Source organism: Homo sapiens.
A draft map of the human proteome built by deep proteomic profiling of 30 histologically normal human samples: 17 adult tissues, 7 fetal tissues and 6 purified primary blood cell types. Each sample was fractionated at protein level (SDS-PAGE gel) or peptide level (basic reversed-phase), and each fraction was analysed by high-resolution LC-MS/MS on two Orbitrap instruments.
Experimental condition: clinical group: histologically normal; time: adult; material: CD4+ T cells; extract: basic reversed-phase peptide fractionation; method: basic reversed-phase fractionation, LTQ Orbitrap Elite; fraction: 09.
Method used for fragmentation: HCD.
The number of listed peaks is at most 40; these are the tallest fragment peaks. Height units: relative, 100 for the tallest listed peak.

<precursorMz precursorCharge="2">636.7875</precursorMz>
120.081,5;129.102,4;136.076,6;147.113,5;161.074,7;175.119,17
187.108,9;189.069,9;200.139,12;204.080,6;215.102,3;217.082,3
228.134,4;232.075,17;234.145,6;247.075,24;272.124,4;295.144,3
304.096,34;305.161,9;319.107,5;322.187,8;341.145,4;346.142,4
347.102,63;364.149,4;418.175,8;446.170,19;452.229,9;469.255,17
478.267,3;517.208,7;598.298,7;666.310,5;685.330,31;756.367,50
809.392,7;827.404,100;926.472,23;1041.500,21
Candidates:
  [Carbamyl]-GMDVAASEFFR [0.99]
PTMs: carbamylation on the N-terminus
Molecular formula: C55H81N15O18S
Calculated mass: 1271.5605 Da
Precursor error: -0.0 ppm
Peak identities: y1 (175.119) | y2 (322.187) | y3 (469.255) | y4 (598.298) | y5 (685.330) | y6 (756.367) | y7 (827.404) | y8 (926.472) | y9 (1041.500) | b2 (232.075) | b3 (347.102) | b4 (446.170) | b5 (517.208) | y2-17 (305.161) | y3-17 (452.229) | y7-18 (809.392) | a2 (204.080) | a3 (319.107) | a4 (418.175) | int. DV-28 (187.108) | int. DV (215.102) | int. SE (217.082) | int. MD (247.075) | int. FF (295.144) | int. MDV (346.142) | int. SEF (364.149) | imm. F (120.081)